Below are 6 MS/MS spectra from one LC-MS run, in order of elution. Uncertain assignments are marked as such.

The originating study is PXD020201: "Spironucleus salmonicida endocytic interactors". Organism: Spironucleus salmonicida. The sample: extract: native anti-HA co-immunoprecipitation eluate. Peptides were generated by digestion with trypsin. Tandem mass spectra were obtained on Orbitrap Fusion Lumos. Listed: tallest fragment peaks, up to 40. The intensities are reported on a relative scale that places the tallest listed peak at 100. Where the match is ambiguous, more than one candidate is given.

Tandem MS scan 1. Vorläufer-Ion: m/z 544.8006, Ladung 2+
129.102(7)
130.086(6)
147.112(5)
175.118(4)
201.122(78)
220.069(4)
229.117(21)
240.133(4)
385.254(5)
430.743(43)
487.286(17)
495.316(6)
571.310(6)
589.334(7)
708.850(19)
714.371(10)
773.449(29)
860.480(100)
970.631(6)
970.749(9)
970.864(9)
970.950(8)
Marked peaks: 147.112 = y_1 +K, 773.449 = y_7, 860.480 = y_8 +S, 430.743 = y_8 2+, 487.286 = y_9 2+ +I, 229.117 = b_2 +DI, 129.102 = y_1-H2O, 130.086 = y_1-NH3, 571.310 = y_5-NH3, 201.122 = a_2
Interpretation: DISGKQLAEK
Posterior probability: 85%

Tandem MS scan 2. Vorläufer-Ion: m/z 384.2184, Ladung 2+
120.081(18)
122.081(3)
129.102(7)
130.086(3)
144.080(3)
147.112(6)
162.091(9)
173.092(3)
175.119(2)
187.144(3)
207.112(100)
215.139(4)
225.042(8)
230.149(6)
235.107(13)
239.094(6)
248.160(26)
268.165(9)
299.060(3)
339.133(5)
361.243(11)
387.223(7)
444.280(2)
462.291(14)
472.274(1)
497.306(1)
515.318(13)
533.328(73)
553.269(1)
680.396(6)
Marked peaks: 147.112 = y_1 +K, 248.160 = y_2 +T, 361.243 = y_3 +L, 462.291 = y_4 +T, 533.328 = y_5 +A, 680.396 = y_6 +F, 235.107 = b_2 +SF, 129.102 = y_1-H2O, 130.086 = y_1-NH3, 230.149 = y_2-H2O, 444.280 = y_4-H2O, 515.318 = y_5-H2O, 207.112 = a_2, 173.092 = internal AT, 187.144 = internal TL-CO, 215.139 = internal TL, 387.223 = internal ATLT, 120.081 = imm(F)
Interpretation: SFATLTK
Posterior probability: 98%

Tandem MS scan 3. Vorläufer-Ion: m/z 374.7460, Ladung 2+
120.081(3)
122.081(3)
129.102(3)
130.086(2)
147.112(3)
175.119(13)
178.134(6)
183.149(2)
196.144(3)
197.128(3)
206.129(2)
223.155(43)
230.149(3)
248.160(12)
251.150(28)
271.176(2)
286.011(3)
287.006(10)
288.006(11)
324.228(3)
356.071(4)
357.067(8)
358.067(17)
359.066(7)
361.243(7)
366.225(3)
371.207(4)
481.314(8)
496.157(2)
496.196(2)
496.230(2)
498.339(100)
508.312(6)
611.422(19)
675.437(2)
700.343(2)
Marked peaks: -
Interpretation: no peptide assigned

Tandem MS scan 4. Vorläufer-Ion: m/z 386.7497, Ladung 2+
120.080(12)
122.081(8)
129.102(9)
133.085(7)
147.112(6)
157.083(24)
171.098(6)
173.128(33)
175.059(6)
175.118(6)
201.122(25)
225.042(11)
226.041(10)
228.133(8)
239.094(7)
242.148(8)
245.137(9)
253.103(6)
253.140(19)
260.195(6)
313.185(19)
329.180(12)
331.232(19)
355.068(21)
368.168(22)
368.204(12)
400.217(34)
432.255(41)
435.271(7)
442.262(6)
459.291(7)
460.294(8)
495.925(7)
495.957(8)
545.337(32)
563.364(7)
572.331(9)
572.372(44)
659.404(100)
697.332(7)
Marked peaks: 147.112 = y_1 +K, 260.195 = y_2 +I, 331.232 = y_3 +A, 459.291 = y_4 +Q, 572.372 = y_5 +L, 659.404 = y_6 +S, 201.122 = b_2 +LS, 442.262 = b_4 +LQ, 129.102 = y_1-H2O, 173.128 = a_2, 313.185 = internal LQA, 329.180 = internal SLQ, 400.217 = internal SLQA
Interpretation: LSLQAIK
Posterior probability: 95%

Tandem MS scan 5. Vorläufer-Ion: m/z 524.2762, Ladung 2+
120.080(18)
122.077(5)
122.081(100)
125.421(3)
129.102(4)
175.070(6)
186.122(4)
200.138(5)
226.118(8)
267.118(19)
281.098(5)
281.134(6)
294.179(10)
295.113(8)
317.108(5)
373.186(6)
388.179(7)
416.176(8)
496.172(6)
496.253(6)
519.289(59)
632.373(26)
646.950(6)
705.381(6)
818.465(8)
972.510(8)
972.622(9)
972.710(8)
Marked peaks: 294.179 = y_2 +FK, 519.289 = y_4 +PQ, 632.373 = y_5 +L, 317.108 = b_3 +DSN, 416.176 = b_4 +V, 129.102 = y_1-H2O, 175.070 = a_2, 388.179 = a_4, 373.186 = internal PQF, 120.080 = imm(F)
Interpretation: DSNVLPQFK
Posterior probability: 85%

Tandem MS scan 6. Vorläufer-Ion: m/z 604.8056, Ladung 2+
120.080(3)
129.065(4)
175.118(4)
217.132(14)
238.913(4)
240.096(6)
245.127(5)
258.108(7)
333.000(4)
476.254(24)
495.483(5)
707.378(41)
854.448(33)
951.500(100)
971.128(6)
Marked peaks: 175.118 = y_1 +R, 707.378 = y_6, 854.448 = y_7 +F, 951.500 = y_8 +P, 476.254 = y_8 2+, 258.108 = b_2 +EQ, 240.096 = b_2-H2O, 217.132 = internal PF-CO, 245.127 = internal PF, 120.080 = imm(F)
Interpretation: EQPFGTQFVR
Posterior probability: 90%